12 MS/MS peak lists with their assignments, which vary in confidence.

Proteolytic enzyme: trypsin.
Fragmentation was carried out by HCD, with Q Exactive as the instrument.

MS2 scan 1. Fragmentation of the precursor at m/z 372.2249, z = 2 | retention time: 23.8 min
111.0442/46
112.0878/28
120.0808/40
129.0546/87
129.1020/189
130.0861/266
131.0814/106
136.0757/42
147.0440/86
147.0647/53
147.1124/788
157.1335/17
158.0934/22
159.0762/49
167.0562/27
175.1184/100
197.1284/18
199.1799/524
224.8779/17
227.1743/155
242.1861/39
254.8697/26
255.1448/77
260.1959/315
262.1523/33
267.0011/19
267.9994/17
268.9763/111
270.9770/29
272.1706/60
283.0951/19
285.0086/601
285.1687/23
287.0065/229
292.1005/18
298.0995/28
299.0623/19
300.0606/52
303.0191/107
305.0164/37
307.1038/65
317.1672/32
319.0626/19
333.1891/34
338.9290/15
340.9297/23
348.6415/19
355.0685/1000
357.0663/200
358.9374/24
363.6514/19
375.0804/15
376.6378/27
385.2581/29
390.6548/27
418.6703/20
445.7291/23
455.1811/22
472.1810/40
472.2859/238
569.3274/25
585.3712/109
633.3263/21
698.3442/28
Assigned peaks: no ion series assigned
Candidate: no reliable match

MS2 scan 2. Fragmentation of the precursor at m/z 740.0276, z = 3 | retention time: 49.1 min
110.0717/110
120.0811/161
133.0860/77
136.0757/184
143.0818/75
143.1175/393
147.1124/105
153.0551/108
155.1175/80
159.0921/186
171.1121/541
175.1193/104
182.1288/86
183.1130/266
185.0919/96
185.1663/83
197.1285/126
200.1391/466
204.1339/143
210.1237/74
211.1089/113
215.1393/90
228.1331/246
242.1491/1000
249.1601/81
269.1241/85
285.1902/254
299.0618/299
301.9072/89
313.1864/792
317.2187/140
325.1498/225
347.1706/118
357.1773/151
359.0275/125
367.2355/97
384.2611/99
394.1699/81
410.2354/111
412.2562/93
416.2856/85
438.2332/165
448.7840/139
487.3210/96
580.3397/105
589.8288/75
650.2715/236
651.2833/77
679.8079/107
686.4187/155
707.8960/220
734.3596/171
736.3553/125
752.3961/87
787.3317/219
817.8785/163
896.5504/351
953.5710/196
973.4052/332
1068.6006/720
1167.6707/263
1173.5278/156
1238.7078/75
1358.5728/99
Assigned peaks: 175.1193 -> y1 +R | 650.2715 -> y6 | 787.3317 -> y7 +H | 394.1699 -> y7 2+ | 973.4052 -> y8 +W | 1173.5278 -> y10 +TV | 679.8079 -> y12 2+ +GQ | 736.3553 -> y13 2+ +L | 817.8785 -> y14 2+ +Y | 228.1331 -> b2 +QV | 210.1237 -> b2-H2O | 211.1089 -> b2-NH3 | 325.1498 -> b3-NH3 | 438.2332 -> b4-NH3 | 200.1391 -> a2 | 734.3596 -> precursor-NH3 3+ | 357.1773 -> int NLE | 110.0717 -> immonium H | 136.0757 -> immonium Y | 159.0921 -> immonium W
Candidate: QVNLEYLGQTVWHSDESGR - secure
Intensity explained: 30%

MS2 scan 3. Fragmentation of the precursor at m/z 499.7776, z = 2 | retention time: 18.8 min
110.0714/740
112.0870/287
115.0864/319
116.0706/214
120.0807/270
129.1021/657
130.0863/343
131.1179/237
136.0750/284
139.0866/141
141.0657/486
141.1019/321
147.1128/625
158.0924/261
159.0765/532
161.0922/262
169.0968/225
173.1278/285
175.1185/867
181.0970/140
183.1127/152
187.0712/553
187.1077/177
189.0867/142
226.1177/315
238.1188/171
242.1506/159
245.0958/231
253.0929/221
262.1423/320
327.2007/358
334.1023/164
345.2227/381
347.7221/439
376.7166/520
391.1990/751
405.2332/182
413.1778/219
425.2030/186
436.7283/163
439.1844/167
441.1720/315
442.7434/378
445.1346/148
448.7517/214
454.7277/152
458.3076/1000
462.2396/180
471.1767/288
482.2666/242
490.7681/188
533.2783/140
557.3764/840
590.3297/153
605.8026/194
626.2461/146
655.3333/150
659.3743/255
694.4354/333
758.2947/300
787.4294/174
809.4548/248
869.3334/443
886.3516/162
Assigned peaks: 175.1185 -> y1 +R | 345.2227 -> y3 +GL | 458.3076 -> y4 +L | 557.3764 -> y5 +V | 694.4354 -> y6 +H | 347.7221 -> y6 2+ | 809.4548 -> y7 +D | 405.2332 -> y7 2+ | 448.7517 -> y8 2+ +S | 189.0867 -> b2 +TS | 441.1720 -> b4 +DH | 158.0924 -> y1-NH3 | 161.0922 -> a2 | 413.1778 -> a4 | 110.0714 -> immonium H | 112.0870 -> immonium R-NH3
Candidate: TSDHVLGLR at M+1 - secure
Intensity explained: 33%

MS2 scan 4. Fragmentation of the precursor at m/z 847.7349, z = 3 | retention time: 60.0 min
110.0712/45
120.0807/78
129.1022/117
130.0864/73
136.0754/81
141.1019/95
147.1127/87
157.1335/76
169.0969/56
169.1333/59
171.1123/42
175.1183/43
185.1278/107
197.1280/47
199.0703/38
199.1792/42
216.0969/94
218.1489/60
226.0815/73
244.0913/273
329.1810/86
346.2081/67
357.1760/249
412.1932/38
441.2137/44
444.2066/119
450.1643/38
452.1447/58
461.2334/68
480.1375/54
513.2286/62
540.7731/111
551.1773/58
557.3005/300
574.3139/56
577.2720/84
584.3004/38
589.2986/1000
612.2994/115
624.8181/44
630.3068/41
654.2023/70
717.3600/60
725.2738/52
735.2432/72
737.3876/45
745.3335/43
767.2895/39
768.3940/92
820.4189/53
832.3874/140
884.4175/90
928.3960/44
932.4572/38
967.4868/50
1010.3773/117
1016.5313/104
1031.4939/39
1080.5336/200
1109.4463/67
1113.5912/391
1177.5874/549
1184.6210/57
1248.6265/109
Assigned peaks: 147.1127 -> y1 +K | 218.1489 -> y2 +A | 346.2081 -> y3 +Q | 461.2334 -> y4 +D | 574.3139 -> y5 +L | 737.3876 -> y6 +Y | 884.4175 -> y7 +M[+15.9949] | 1080.5336 -> y9 +PV | 540.7731 -> y9 2+ | 1177.5874 -> y10 +P | 589.2986 -> y10 2+ | 1248.6265 -> y11 +A | 624.8181 -> y11 2+ | 244.0913 -> b2 +NE | 357.1760 -> b3 +L | 444.2066 -> b4 +S | 630.3068 -> b6 +SV | 745.3335 -> b7 +D | 1010.3773 -> b10 +GC[+47.9847]G | 1109.4463 -> b11 +V | 129.1022 -> y1-H2O | 130.0864 -> y1-NH3 | 820.4189 -> y7-CH4SO | 1113.5912 -> y10-CH4SO | 557.3005 -> y10-CH4SO 2+ | 1184.6210 -> y11-CH4SO | 226.0815 -> b2-H2O | 513.2286 -> b5-H2O | 612.2994 -> b6-H2O | 216.0969 -> a2 | 329.1810 -> a3 | 141.1019 -> int AP-CO | 157.1335 -> int AI-CO | 169.0969 -> int AP | 169.1333 -> int PV-CO | 171.1123 -> int VA | 185.1278 -> int AI | 197.1280 -> int PV | 441.2137 -> int PPVM[+15.9949] | 717.3600 -> int PPVM[+15.9949]YL | 136.0754 -> immonium Y
Candidate: NELSSVDGC[+47.9847]GVAIAPPVM[+15.9949]YLDQAK - probable
Intensity explained: 80%

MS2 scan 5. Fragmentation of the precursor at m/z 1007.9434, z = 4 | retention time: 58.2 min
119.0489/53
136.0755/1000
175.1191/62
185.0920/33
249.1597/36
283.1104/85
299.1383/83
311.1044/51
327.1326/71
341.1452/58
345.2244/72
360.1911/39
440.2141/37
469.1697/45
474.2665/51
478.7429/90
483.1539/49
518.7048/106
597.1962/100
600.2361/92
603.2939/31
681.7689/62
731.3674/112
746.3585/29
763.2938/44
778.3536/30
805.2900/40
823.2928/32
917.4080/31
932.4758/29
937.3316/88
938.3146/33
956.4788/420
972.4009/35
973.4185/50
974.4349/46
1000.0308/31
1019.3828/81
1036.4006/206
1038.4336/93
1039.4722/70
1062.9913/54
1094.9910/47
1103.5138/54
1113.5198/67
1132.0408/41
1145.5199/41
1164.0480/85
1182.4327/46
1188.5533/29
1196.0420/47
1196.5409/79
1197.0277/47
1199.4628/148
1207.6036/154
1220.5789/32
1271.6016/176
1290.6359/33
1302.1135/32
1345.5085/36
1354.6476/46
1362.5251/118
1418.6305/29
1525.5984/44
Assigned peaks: 175.1191 -> y1 +R | 345.2244 -> y3 +GI | 474.2665 -> y4 +E | 731.3674 -> y7 +GAE | 956.4788 -> y9 +PQ | 478.7429 -> y9 2+ | 1418.6305 -> y13 | 778.3536 -> y14 2+ +H | 1094.9910 -> y19 2+ | 1145.5199 -> y20 2+ +T | 1196.0420 -> y21 2+ +T | 311.1044 -> b2 +M[+15.9949]Y | 483.1539 -> b4 +GD | 597.1962 -> b5 +N | 823.2928 -> b7 +PE | 937.3316 -> b8 +N | 1036.4006 -> b9 +V | 1199.4628 -> b10 +Y | 1362.5251 -> b11 +Y | 1525.5984 -> b12 +Y | 805.2900 -> b7-H2O | 972.4009 -> b9-CH4SO | 1019.3828 -> b9-NH3 | 1182.4327 -> b10-NH3 | 1345.5085 -> b11-NH3 | 283.1104 -> a2 | 299.1383 -> int YY-CO | 327.1326 -> int YY | 341.1452 -> int NPE | 440.2141 -> int YYL | 136.0755 -> immonium Y | 1196.5409 -> y21 2+ 13C
Candidate: M[+15.9949]YGDNPENVYYYLTTLNENYHM[+31.9898]PAMPQGAEEGIR - uncertain; or M[+15.9949]YGDNPENVYYYLTTLNENYHMPAM[+31.9898]PQGAEEGIR - uncertain
Positional isomers that this scan does not fully resolve.

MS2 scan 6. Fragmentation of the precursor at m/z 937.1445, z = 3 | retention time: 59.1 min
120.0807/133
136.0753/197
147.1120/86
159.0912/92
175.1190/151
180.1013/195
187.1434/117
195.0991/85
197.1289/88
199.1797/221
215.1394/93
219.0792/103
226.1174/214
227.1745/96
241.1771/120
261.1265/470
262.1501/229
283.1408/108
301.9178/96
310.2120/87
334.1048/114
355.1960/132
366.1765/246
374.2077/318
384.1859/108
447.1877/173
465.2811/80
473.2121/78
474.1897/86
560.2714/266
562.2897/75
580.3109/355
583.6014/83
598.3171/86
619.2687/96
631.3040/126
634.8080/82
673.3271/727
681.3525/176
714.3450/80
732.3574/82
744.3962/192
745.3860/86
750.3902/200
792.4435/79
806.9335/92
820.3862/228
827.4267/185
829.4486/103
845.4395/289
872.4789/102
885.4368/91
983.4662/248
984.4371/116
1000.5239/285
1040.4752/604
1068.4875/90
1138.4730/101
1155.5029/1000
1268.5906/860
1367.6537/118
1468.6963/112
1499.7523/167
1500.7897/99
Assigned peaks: 175.1190 -> y1 +R | 262.1501 -> y2 +S | 673.3271 -> y6 | 820.3862 -> y7 +F | 983.4662 -> y8 +Y | 1040.4752 -> y9 +G | 1155.5029 -> y10 +N[+0.9840] | 1268.5906 -> y11 +I | 634.8080 -> y11 2+ | 1367.6537 -> y12 +V | 1468.6963 -> y13 +T | 227.1745 -> b2 +II | 374.2077 -> b3 +M[+15.9949] | 560.2714 -> b5 +AD | 744.3962 -> b7 +LA | 845.4395 -> b8 +T | 1138.4730 -> y10-NH3 | 310.2120 -> b3-CH4SO | 827.4267 -> b8-H2O | 199.1797 -> a2 | 187.1434 -> int TL-CO | 197.1289 -> int TL-H2O | 215.1394 -> int TL | 219.0792 -> int M[+15.9949]A | 226.1174 -> int PQ | 261.1265 -> int IM[+15.9949] | 283.1408 -> int PQG | 334.1048 -> int M[+15.9949]AD | 384.1859 -> int TPQG | 447.1877 -> int IM[+15.9949]AD | 598.3171 -> int PQGTLT | 120.0807 -> immonium F | 136.0753 -> immonium Y
Candidate: IIM[+15.9949]ADLATPQGTLTVIN[+0.9840]GYFPQGESR - secure
Intensity explained: 68%

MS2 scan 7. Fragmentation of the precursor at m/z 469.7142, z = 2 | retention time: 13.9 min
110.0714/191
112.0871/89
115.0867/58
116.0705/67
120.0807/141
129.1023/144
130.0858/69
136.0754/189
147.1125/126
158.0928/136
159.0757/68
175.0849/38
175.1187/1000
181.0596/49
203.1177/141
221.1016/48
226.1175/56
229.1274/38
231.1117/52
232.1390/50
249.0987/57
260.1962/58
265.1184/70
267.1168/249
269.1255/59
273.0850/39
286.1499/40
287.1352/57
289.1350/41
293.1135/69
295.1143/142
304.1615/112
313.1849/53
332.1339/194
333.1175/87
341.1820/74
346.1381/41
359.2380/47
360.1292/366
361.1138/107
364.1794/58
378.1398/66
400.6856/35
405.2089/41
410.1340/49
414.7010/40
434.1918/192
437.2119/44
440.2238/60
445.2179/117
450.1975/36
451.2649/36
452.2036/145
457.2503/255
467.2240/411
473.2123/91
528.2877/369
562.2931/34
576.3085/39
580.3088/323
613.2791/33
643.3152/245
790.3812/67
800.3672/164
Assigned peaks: 175.1187 -> y1 +R | 232.1390 -> y2 +G | 457.2503 -> y4 +PQ | 229.1274 -> y4 2+ | 528.2877 -> y5 +A | 643.3152 -> y6 +D | 790.3812 -> y7 +F | 295.1143 -> b2 +M[+15.9949]F | 410.1340 -> b3 +D | 158.0928 -> y1-NH3 | 440.2238 -> y4-NH3 | 231.1117 -> b2-CH4SO | 346.1381 -> b3-CH4SO | 267.1168 -> a2 | 437.2119 -> precursor-CH4SO 2+ | 112.0871 -> immonium R-NH3 | 120.0807 -> immonium F
Candidate: M[+15.9949]FDAPQGR at M+1 - secure
Intensity explained: 40%

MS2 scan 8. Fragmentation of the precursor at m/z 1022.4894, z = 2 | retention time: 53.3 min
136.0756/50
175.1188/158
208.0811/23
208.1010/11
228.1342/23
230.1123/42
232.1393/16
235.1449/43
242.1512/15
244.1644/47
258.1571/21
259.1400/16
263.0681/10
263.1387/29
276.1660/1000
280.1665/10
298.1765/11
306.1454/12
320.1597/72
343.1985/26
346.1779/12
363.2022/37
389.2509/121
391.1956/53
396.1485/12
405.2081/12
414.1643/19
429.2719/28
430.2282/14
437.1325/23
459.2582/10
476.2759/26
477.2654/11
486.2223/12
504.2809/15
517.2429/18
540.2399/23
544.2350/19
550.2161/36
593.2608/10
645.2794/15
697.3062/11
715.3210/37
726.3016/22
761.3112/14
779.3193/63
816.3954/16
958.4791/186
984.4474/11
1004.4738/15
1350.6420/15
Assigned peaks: 175.1188 -> y1 +R | 276.1660 -> y2 +T | 389.2509 -> y3 +I | 540.2399 -> y4 +C[+47.9847] | 726.3016 -> y6 +DA | 263.1387 -> b2 +YV | 320.1597 -> b3 +G | 391.1956 -> b4 +A | 504.2809 -> b5 +I | 258.1571 -> y2-H2O | 259.1400 -> y2-NH3 | 235.1449 -> a2 | 363.2022 -> a4 | 228.1342 -> int NL | 242.1512 -> int GAI | 136.0756 -> immonium Y
Candidate: YVGAIGGSDNLTGIDAC[+47.9847]ITR - uncertain

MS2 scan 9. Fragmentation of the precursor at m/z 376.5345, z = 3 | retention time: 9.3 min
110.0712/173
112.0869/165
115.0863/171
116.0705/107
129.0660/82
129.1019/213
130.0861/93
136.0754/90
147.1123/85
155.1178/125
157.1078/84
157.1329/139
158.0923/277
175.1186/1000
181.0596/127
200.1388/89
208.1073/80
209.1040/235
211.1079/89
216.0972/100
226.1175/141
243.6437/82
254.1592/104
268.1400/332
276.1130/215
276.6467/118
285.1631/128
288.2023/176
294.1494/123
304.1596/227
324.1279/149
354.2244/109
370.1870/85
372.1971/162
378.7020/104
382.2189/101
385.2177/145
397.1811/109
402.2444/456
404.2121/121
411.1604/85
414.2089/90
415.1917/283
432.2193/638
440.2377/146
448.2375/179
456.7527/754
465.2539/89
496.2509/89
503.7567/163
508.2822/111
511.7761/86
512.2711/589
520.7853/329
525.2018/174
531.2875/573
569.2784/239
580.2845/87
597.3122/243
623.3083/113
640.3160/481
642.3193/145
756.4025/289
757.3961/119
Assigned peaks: 175.1186 -> y1 +R | 304.1596 -> y2 +E | 432.2193 -> y3 +Q | 531.2875 -> y4 +V | 756.4025 -> y6 +PQ | 378.7020 -> y6 2+ | 456.7527 -> y7 2+ +R | 520.7853 -> y8 2+ +Q | 216.0972 -> b2 +SQ | 372.1971 -> b3 +R | 597.3122 -> b5 +PQ | 157.1078 -> y1-H2O | 158.0923 -> y1-NH3 | 414.2089 -> y3-H2O | 415.1917 -> y3-NH3 | 642.3193 -> y5-NH3 | 370.1870 -> y6-NH3 2+ | 448.2375 -> y7-NH3 2+ | 511.7761 -> y8-H2O 2+ | 512.2711 -> y8-NH3 2+ | 580.2845 -> b5-NH3 | 404.2121 -> b7-NH3 2+ | 226.1175 -> int PQ | 254.1592 -> int RP | 382.2189 -> int QRP | 112.0869 -> immonium R-NH3
Candidate: SQRPQVQER - secure
Intensity explained: 54%

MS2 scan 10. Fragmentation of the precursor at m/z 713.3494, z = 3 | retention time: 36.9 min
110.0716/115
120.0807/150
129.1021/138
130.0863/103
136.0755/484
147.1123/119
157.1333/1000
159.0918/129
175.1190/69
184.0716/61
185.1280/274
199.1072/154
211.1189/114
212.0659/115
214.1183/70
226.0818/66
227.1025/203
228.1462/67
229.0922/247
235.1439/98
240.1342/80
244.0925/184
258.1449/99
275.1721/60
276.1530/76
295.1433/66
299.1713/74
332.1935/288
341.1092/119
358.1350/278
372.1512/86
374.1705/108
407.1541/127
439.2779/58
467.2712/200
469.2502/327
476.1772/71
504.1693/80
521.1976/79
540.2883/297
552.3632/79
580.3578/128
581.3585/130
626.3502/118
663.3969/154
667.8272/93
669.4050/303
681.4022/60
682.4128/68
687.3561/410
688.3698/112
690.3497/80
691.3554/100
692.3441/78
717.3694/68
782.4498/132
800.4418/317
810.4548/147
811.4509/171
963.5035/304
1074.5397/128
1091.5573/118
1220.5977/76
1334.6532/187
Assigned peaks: 147.1123 -> y1 +K | 275.1721 -> y3 +GA | 332.1935 -> y4 +G | 469.2502 -> y5 +H | 540.2883 -> y6 +A | 687.3561 -> y7 +F | 800.4418 -> y8 +L | 963.5035 -> y9 +Y | 1091.5573 -> y10 +Q | 1220.5977 -> y11 +E | 1334.6532 -> y12 +N | 667.8272 -> y12 2+ | 717.3694 -> y13 2+ +V | 185.1280 -> b2 +AI | 299.1713 -> b3 +N | 129.1021 -> y1-H2O | 130.0863 -> y1-NH3 | 258.1449 -> y3-NH3 | 1074.5397 -> y10-NH3 | 157.1333 -> a2 | 214.1183 -> int VN | 226.0818 -> int NE-H2O | 229.0922 -> int NN | 244.0925 -> int NE | 358.1350 -> int NNE | 372.1512 -> int NEQ | 407.1541 -> int NEY | 521.1976 -> int NNEY | 110.0716 -> immonium H | 120.0807 -> immonium F | 136.0755 -> immonium Y
Candidate: AINNEYVNEQYLFAHGGAK - secure
Intensity explained: 63%

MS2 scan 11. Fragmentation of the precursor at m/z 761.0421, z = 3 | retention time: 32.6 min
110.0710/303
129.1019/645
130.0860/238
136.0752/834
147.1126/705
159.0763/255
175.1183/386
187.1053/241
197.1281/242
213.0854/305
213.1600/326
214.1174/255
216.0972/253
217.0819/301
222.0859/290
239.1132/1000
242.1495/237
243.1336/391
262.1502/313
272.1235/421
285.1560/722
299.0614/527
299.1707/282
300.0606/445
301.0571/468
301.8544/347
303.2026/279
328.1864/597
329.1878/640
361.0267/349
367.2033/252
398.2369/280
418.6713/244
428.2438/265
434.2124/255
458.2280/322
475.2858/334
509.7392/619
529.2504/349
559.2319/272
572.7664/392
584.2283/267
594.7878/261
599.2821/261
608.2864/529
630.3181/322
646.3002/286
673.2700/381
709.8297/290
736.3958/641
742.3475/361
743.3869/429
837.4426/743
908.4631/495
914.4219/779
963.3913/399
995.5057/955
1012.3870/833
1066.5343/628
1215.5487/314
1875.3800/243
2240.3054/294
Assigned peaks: 147.1126 -> y1 +K | 303.2026 -> y3 +GV | 475.2858 -> y5 +AT | 736.3958 -> y7 +AW[+3.9949] | 837.4426 -> y8 +T | 995.5057 -> y10 +SA | 1066.5343 -> y11 +A | 239.1132 -> b2 +TH | 367.2033 -> b3 +K | 742.3475 -> b6 +PDY | 529.2504 -> b9 2+ +VTD | 572.7664 -> b10 2+ +S | 1215.5487 -> b11 +A | 608.2864 -> b11 2+ | 129.1019 -> y1-H2O | 130.0860 -> y1-NH3 | 599.2821 -> b11-H2O 2+ | 110.0710 -> immonium H | 136.0752 -> immonium Y
Candidate: THKPDYVTDSAASATAW[+3.9949]ATGVK - probable
Intensity explained: 38%

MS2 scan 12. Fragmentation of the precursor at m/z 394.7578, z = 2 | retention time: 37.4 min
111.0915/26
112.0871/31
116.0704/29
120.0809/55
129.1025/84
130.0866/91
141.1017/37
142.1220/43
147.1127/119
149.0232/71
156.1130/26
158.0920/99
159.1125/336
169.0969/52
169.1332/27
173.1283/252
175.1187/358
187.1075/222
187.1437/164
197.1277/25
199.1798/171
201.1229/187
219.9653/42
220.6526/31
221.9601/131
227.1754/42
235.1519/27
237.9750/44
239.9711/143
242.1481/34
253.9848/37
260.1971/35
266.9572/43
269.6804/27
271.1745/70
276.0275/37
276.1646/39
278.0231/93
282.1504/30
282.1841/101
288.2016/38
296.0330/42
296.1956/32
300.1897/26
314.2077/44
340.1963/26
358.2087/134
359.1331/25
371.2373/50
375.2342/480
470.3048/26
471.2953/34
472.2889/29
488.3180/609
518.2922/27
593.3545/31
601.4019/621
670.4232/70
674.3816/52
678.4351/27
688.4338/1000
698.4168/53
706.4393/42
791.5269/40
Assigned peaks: 175.1187 -> y1 +R | 288.2016 -> y2 +L | 375.2342 -> y3 +S | 488.3180 -> y4 +I | 601.4019 -> y5 +L | 688.4338 -> y6 +S | 187.1075 -> b2 +VS | 300.1897 -> b3 +L | 158.0920 -> y1-NH3 | 271.1745 -> y2-NH3 | 358.2087 -> y3-NH3 | 470.3048 -> y4-H2O | 471.2953 -> y4-NH3 | 670.4232 -> y6-H2O | 169.0969 -> b2-H2O | 282.1841 -> b3-H2O | 159.1125 -> a2 | 173.1283 -> int SL-CO | 199.1798 -> int LI-CO | 201.1229 -> int SL | 227.1754 -> int LI | 296.1956 -> int SLI-H2O | 314.2077 -> int SLI | 112.0871 -> immonium R-NH3
Candidate: VSLISLR at M+1 - secure
Intensity explained: 71%